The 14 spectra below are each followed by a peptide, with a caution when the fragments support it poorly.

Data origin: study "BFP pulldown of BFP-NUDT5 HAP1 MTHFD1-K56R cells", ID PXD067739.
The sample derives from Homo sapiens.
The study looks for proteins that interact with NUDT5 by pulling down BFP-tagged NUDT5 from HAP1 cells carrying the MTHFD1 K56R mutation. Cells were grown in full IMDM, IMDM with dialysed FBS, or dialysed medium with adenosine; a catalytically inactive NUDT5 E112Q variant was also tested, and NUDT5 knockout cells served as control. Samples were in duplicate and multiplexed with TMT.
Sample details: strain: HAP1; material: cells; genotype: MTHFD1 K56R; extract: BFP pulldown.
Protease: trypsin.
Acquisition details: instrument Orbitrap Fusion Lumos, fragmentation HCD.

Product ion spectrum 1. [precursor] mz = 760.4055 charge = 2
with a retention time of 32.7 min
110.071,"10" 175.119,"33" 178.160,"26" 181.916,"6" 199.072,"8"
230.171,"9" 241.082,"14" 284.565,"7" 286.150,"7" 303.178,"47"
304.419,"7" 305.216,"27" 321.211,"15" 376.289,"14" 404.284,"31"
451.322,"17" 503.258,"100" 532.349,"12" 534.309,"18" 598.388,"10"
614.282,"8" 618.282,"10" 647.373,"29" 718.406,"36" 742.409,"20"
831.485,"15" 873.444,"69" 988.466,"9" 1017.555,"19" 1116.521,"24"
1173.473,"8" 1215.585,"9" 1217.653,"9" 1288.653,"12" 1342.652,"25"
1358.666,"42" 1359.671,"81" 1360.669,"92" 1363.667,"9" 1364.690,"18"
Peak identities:
- 175.12: y_1
- 286.15: y_2-17
- 303.18: y_2
- 305.22: whole tag
- 376.29: a_1
- 404.28: b_1
- 503.26: y_4
- 532.35: b_2
- 618.28: y_5
- 647.37: b_3
- 718.41: b_4
- 831.49: b_5
- 873.44: y_8
- 988.47: y_9
- 1017.56: b_7
- 1116.52: y_10
- 1217.65: b_9
Peptide call: (+304.21)-VQDAIADAEQR [0.99]
Backbone bonds with an ion: 9 of 10 | Organism: Homo sapiens

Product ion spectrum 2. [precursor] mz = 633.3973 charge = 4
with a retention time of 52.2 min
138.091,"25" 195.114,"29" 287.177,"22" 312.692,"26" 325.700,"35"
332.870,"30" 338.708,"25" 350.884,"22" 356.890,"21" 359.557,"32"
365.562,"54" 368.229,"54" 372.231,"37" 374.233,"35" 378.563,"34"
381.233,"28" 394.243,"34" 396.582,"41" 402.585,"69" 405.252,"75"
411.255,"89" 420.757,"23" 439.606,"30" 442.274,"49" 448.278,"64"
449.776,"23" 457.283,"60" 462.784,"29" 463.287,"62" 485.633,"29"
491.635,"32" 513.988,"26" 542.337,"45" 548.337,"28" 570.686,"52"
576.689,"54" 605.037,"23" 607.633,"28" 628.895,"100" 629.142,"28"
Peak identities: no ion series assigned
Peptide call: no reliable match

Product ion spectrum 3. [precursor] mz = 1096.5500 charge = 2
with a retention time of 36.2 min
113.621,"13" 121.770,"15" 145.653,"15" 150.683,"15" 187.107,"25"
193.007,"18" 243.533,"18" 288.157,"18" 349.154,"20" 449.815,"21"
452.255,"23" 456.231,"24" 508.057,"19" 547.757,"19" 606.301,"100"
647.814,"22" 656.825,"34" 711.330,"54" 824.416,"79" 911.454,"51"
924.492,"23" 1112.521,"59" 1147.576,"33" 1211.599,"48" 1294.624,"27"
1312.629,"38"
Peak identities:
- 187.11: internal VS
- 288.16: internal LSS
- 452.26: b_1
- 711.33: b_4
- 824.42: b_5
- 911.45: b_6
- 1112.52: b_8
- 1211.60: b_9
- 1294.62: b_10-18
- 1312.63: b_10
Peptide call: (+304.21)-M(+15.99)SGDLSSNVTVSVTSSTIS [0.90]
Backbone bonds with an ion: 7 of 18 | Organism: Homo sapiens

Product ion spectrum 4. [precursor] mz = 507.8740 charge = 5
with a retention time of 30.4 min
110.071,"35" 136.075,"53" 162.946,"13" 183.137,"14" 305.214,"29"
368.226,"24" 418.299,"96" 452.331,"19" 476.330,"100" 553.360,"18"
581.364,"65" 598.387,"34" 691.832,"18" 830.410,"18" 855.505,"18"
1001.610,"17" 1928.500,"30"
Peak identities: no ion series assigned
Peptide call: unknown

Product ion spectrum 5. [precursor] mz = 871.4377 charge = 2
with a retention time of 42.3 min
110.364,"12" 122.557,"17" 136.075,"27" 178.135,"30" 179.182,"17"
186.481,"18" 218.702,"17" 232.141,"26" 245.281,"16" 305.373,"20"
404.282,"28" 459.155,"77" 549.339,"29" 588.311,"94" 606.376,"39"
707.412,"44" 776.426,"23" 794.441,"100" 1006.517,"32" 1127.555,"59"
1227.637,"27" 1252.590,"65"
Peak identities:
- 459.16: internal PDMD
- 549.34: b_2
- 707.41: b_4
- 776.43: b_5-18
- 794.44: b_5
- 1006.52: b_7
- 1252.59: b_9
Peptide call: (+304.21)-IMASSPDMDLATVS [0.90]
Backbone bonds with an ion: 5 of 13 | Organism: Homo sapiens

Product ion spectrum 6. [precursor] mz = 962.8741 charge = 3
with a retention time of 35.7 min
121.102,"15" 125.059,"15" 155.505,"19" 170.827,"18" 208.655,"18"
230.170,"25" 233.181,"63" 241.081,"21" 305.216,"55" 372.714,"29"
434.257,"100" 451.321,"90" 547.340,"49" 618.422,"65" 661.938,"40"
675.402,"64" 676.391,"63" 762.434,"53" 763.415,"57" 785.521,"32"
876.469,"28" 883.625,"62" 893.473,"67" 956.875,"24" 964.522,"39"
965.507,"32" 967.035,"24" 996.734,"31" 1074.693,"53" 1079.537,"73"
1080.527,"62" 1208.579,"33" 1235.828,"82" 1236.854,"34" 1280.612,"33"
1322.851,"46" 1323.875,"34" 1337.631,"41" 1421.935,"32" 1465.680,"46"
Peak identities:
- 305.22: whole tag
- 434.26: b_1
- 451.32: y_1
- 547.34: b_2
- 618.42: y_6(2+)
- 661.94: y_7(2+)
- 675.40: b_3
- 762.43: b_4
- 785.52: internal PAAIK(+304.21)
- 883.63: y_2
- 893.47: b_5
- 956.88: prec-18(3+)
- 964.52: b_6
- 1079.54: b_7
- 1208.58: b_8
- 1235.83: y_6
- 1322.85: y_7
- 1337.63: b_9
- 1421.94: y_8
- 1465.68: b_10
Peptide call: (+304.21)-ELQSMADQ(+0.98)EQVSPAAIK(+304.21)K(+304.21) [0.90]
Backbone bonds with an ion: 14 of 17 | Organism: Homo sapiens

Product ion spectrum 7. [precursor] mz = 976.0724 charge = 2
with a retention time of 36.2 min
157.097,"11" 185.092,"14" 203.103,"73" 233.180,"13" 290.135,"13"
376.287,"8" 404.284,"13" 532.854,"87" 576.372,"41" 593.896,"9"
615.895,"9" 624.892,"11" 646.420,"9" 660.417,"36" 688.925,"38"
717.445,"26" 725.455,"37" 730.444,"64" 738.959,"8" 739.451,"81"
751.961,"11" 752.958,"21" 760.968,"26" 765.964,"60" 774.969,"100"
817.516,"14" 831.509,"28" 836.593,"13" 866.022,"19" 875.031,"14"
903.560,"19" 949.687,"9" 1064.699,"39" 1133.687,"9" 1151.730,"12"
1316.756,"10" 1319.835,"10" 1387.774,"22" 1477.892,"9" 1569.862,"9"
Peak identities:
- 185.09: y_2-18
- 203.10: y_2
- 290.14: y_3
- 376.29: a_1
- 404.28: b_1
- 660.42: b_7(2+)
- 688.93: b_8(2+)
- 730.44: b_9-18(2+)
- 739.45: b_9(2+)
- 765.96: b_10-18(2+)
- 774.97: b_10(2+)
- 831.51: b_11(2+)
- 836.59: b_2
- 866.02: b_12-18(2+)
- 875.03: b_12(2+)
- 1064.70: b_4
- 1151.73: b_5
- 1319.84: b_7
- 1477.89: b_9
Peptide call: (+304.21)-VK(+304.21)LDSPAGTALSPS [0.99]
Backbone bonds with an ion: 10 of 13 | Organism: Homo sapiens

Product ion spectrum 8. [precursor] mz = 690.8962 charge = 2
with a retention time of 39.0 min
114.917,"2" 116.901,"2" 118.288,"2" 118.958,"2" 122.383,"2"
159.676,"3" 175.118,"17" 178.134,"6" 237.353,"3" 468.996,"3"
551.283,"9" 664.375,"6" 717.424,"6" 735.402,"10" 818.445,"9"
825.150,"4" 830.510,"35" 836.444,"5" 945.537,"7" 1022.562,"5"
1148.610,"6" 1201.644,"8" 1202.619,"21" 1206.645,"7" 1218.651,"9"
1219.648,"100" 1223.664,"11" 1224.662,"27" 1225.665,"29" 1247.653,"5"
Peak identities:
- 175.12: y_1
- 551.28: b_2
- 664.38: b_3
- 717.42: y_7
- 735.40: b_4
- 818.45: b_5-18
- 830.51: y_8
- 836.44: b_5
- 945.54: y_9
- 1022.56: b_7
Peptide call: (+304.21)-MDLATVSALR [0.99]
Backbone bonds with an ion: 7 of 9 | Organism: Homo sapiens

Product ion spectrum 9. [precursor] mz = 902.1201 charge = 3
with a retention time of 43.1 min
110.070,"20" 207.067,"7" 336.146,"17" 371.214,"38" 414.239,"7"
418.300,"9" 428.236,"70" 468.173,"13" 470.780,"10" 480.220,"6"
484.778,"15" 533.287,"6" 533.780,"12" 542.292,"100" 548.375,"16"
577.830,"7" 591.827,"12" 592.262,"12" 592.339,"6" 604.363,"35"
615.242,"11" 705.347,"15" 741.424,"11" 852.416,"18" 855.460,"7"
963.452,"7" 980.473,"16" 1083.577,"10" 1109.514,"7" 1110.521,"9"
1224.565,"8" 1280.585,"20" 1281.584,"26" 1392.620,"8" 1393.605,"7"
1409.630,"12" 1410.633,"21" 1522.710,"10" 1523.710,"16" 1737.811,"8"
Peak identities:
- 110.07: immonium H
Peptide call: (+304.21)-GESDDFHMDFDSAVAPRAK(+304.21) with an M+1 precursor [0.60] or (+304.21)-GPPRNYQQNYQNSESGEK(+304.21) [0.15]

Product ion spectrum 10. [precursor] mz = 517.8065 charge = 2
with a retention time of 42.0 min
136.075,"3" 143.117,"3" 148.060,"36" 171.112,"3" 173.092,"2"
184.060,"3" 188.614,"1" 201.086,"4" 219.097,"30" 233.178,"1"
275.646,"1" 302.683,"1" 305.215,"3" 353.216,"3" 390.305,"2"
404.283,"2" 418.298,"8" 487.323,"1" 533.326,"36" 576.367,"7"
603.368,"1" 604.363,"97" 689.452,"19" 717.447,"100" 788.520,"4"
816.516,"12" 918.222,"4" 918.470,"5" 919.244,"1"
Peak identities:
- 143.12: internal VA-28
- 148.06: y_1
- 171.11: internal VA
- 201.09: y_2-18
- 219.10: y_2
- 305.22: whole tag
- 390.31: a_1
- 418.30: b_1
- 533.33: b_2
- 576.37: a_3
- 604.36: b_3
- 689.45: a_4
- 717.45: b_4
- 788.52: a_5
- 816.52: b_5
Peptide call: (+304.21)-LDALVAE [0.99]
Backbone bonds with an ion: 6 of 6 | Organism: Homo sapiens

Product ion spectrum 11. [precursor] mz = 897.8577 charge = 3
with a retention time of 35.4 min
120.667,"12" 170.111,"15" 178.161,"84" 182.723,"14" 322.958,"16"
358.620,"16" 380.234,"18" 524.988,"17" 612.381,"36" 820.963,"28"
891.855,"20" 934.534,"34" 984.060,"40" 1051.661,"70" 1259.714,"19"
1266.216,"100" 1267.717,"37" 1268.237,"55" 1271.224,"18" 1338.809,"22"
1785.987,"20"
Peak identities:
- 612.38: y_5
- 820.96: b_9(2+)
- 891.86: prec-18(3+)
- 934.53: b_12(2+)
- 984.06: b_13(2+)
- 1051.66: y_10
Peptide call: (+304.21)-TTRK(+304.21)EQ(+0.98)TADGVAVIPVLQR [0.50]

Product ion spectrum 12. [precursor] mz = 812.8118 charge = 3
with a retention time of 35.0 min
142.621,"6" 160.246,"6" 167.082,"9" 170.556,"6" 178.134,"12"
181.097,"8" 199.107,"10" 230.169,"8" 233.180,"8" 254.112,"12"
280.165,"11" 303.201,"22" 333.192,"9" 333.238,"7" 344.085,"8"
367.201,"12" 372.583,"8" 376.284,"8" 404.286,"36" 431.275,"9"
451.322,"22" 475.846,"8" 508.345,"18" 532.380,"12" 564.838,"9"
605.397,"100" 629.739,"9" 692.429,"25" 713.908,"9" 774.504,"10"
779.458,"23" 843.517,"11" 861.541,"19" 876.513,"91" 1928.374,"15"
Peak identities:
- 181.10: internal PT-18
- 199.11: internal PT
- 303.20: y_3(2+)
- 431.28: b_5(2+)
- 451.32: y_1
- 508.35: y_2
- 532.38: b_2
- 605.40: y_3
- 692.43: y_4
- 774.50: b_4
- 779.46: y_5
- 843.52: b_5-18
- 861.54: b_5
- 876.51: y_6
Peptide call: VK(+304.21)LESPTVSTLTPSSPGK(+304.21) [0.99]
Backbone bonds with an ion: 9 of 17 | Organism: Homo sapiens

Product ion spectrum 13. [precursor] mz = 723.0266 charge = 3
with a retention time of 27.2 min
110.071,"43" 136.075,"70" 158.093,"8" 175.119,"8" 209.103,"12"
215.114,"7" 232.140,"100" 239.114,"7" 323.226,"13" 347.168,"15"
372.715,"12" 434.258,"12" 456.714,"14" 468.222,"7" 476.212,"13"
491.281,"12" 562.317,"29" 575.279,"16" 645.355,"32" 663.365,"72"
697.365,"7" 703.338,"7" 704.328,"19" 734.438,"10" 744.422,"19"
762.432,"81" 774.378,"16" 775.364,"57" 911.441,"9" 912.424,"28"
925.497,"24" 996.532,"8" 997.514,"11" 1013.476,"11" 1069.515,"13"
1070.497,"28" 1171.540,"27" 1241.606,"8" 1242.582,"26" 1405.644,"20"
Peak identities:
- 110.07: immonium H
- 136.08: immonium Y
- 158.09: y_1-17
- 175.12: y_1
- 209.10: internal HA
- 215.11: y_2-17
- 232.14: y_2
- 239.11: internal TH
- 347.17: y_3
- 434.26: b_1
- 456.71: y_8(2+)
- 476.21: y_4
- 491.28: b_2
- 562.32: b_3
- 575.28: y_5
- 645.36: b_4-18
- 663.37: b_4
- 704.33: y_6
- 734.44: a_5
- 744.42: b_5-18
- 762.43: b_5
- 775.36: y_7
- 912.42: y_8
- 925.50: b_6
- 996.53: b_7
- 1013.48: y_9
- 1070.50: y_10
- 1171.54: y_11
- 1242.58: y_12
- 1405.64: y_13
Peptide call: (+304.21)-EGATVYATGTHAQ(+0.98)VEDGR [0.95]
Backbone bonds with an ion: 17 of 17 | Organism: Homo sapiens

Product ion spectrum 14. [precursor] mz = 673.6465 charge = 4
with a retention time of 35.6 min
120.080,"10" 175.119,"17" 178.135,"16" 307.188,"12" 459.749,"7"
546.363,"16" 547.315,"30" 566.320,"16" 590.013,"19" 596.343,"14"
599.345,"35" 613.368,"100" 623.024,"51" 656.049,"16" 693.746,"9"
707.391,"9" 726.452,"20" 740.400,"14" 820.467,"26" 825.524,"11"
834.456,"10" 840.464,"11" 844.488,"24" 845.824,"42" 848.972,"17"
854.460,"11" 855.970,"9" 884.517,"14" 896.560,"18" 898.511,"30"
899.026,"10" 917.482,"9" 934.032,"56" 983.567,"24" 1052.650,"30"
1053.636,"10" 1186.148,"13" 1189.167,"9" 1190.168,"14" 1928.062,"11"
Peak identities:
- 175.12: y_1
- 307.19: y_5(2+)
- 547.32: b_9(3+)
- 566.32: b_10(3+)
- 596.34: y_5-17
- 599.35: b_11(3+)
- 613.37: y_5
- 623.02: b_12(3+)
- 656.05: b_13(3+)
- 693.75: b_14(3+)
- 726.45: y_6
- 820.47: b_9(2+)
- 825.52: y_7
- 840.46: b_10-17(2+)
- 848.97: b_10(2+)
- 896.56: y_8
- 898.51: b_11(2+)
- 934.03: b_12(2+)
- 983.57: b_13(2+)
- 1052.65: y_10
Peptide call: (+304.21)-TTRK(+304.21)EQTADGVAVIPVLQ(+0.98)R [0.85]
Backbone bonds with an ion: 7 of 18 | Organism: Homo sapiens